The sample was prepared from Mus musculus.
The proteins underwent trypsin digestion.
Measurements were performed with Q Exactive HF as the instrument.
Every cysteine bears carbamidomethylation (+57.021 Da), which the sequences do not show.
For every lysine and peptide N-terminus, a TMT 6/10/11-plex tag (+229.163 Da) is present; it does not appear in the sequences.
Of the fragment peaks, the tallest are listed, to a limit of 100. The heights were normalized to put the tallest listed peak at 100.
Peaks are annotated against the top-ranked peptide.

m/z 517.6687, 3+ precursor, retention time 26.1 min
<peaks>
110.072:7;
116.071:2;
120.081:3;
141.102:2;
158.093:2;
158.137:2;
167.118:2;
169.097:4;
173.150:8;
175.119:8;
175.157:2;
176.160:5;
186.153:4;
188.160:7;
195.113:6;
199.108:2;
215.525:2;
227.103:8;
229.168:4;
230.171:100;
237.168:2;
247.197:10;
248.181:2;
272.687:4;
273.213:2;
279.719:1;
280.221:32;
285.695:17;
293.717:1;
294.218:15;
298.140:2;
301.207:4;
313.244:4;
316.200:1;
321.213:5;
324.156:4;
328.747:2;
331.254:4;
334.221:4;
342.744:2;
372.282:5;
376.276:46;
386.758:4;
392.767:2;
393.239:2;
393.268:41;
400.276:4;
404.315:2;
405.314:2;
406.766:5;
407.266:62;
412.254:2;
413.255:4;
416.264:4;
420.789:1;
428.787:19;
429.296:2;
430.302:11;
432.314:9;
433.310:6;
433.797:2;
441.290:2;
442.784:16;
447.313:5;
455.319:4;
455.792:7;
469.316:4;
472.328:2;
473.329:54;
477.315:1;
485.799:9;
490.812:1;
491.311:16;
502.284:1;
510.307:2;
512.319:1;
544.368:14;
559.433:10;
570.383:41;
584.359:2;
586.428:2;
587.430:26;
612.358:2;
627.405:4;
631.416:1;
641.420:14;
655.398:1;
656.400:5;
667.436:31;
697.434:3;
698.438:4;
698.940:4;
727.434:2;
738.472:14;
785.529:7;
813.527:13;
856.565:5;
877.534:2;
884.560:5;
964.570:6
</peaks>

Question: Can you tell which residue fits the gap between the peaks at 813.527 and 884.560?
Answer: Measured gap 71.033 versus residue mass 71.037: a match to alanine (A).

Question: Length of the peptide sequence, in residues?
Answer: Residue count: 8.

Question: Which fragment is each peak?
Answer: y1 376.276, y2 473.329, y2 2+ 237.168, y3 570.383, y3 2+ 285.695, y4 667.436, y4 2+ 334.221, y5 738.472, y7 964.570, b1 587.430, b1 2+ 294.218, b2 2+ 342.744, b3 813.527, b3 2+ 407.266, b4 884.560, b4 2+ 442.784, b5 2+ 491.311, y2-H2O 455.319, a1 559.433, a3 785.529, a4 856.565, internal AP-CO 141.102, internal PP-CO 167.118, internal AP 169.097, internal PP 195.113, internal PE-CO 199.108, internal PE 227.103, internal PEA 298.140, whole tag 230.171

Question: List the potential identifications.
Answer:
  KPEAPPPK - 0.99